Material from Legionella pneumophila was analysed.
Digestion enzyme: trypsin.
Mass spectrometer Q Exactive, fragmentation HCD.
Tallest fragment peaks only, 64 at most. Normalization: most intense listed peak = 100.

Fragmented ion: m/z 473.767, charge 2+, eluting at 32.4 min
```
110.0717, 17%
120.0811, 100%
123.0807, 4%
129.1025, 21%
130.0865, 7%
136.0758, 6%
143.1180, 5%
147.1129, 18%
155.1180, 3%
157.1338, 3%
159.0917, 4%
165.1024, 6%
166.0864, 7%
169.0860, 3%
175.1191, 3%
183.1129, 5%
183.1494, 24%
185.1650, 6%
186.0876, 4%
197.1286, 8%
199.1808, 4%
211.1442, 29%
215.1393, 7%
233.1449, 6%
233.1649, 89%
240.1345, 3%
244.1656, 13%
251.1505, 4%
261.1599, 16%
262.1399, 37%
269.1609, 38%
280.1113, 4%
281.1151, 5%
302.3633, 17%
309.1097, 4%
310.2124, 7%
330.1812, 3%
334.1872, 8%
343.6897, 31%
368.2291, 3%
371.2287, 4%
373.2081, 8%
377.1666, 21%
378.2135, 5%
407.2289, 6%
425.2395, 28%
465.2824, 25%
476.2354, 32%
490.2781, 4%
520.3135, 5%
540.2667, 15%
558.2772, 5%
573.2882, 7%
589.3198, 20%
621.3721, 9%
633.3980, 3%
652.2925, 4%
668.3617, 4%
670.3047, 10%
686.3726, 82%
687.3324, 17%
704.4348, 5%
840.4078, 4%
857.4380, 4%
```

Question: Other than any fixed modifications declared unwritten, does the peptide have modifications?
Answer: No, none to report.

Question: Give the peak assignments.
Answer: y1 +K 147.1129; y2 +D 262.1399; y3 +D 377.1666; y4 +V 476.2354; y5 +L 589.3198; y6 +P 686.3726; y6^2+ 343.6897; b2 +LF 261.1599; y1-H2O 129.1025; y1-NH3 130.0865; y6-H2O 668.3617; a2 233.1649; internal-PL-CO 183.1494; internal-PL 211.1442; internal-PLV 310.2124; internal-PLVD 425.2395; internal-PLVDD 540.2667; immonium F 120.0811

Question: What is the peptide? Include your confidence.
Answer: LFPLVDDK (prob. 99%)

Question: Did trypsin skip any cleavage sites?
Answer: None.

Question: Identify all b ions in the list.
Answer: b2.

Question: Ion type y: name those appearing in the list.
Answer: y1, y2, y3, y4, y5 and y6.